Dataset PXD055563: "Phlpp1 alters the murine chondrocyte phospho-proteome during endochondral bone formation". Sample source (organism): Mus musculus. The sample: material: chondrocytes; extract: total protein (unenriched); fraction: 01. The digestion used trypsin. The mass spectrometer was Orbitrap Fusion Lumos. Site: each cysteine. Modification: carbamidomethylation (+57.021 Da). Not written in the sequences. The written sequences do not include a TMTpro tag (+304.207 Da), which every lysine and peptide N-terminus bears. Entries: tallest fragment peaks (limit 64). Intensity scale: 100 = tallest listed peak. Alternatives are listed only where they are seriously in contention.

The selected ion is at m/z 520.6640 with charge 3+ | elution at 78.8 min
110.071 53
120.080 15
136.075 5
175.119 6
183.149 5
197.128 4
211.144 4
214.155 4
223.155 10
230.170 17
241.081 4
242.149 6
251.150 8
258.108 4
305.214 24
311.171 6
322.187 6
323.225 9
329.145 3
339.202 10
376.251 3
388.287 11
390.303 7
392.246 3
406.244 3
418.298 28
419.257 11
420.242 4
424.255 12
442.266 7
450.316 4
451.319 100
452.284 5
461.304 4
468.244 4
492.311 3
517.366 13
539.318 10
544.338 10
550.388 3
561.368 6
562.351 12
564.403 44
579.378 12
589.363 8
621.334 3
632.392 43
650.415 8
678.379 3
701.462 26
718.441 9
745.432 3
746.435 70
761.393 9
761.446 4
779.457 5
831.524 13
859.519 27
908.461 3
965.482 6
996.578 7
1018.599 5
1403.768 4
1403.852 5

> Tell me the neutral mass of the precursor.
1558.970 Da [(m/z − 1.00728) × 3].

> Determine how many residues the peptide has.
The peptide has 8 residues.

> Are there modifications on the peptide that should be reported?
No, there is none to report.

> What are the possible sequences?
1. LVDNIHIK (firm, 99%)

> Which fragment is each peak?
110.071	Imm-H
223.155	int. IH-CO
251.150	int. IH
305.214	whole tag
329.145	int. VDN
390.303	a1
418.298	b1
451.319	y1
517.366	b2
564.403	y2
632.392	b3
701.462	y3
718.441	a4
746.435	b4
831.524	a5
859.519	b5
996.578	b6

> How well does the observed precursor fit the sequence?
The calculated m/z comes out at 520.6637, for an error of +0.6 ppm.